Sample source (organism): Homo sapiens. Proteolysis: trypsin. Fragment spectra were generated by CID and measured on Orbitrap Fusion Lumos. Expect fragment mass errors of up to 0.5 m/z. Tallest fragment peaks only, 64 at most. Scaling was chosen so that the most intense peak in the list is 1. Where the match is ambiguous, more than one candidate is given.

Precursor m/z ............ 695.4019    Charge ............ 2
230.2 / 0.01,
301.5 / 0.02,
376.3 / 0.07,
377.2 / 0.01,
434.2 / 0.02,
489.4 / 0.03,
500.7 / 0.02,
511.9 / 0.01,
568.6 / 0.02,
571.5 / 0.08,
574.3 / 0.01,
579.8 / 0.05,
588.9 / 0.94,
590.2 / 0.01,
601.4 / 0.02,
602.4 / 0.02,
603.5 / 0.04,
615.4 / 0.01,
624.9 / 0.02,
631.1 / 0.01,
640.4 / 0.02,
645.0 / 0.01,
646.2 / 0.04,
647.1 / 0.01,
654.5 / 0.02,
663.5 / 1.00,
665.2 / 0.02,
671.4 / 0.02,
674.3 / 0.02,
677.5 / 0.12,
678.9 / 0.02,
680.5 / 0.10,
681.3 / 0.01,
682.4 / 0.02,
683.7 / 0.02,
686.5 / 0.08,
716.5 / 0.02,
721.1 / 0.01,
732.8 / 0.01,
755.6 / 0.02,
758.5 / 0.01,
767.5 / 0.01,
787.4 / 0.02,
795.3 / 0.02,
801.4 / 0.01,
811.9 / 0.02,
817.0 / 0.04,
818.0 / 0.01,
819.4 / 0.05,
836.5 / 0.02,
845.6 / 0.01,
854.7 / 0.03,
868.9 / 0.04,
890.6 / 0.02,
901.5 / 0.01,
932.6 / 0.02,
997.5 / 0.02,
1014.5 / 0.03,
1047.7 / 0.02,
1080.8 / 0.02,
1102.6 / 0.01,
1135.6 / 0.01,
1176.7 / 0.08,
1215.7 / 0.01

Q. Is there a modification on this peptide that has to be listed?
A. Yes, namely a TMT 6/10/11-plex tag on the N-terminus and oxidation on M2.

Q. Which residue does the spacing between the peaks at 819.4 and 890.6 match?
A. gap=71.2; residue=alanine (A); residue mass=71.0

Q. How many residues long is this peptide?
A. It has 10 residues.

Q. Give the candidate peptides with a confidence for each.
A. [+229.1629]-IM[+15.9949]VDDAIVIR (prob. 0.99)

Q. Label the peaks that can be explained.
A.
| m/z | ion |
|---|---|
| 819.4 | b5 |
| 890.6 | b6 |

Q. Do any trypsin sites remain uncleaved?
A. None were missed.

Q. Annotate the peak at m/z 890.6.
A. m/z 890.6 is assigned as b6, that is, the first 6 residues (IMVDDA), charge 1+.

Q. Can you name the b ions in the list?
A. b5 and b6.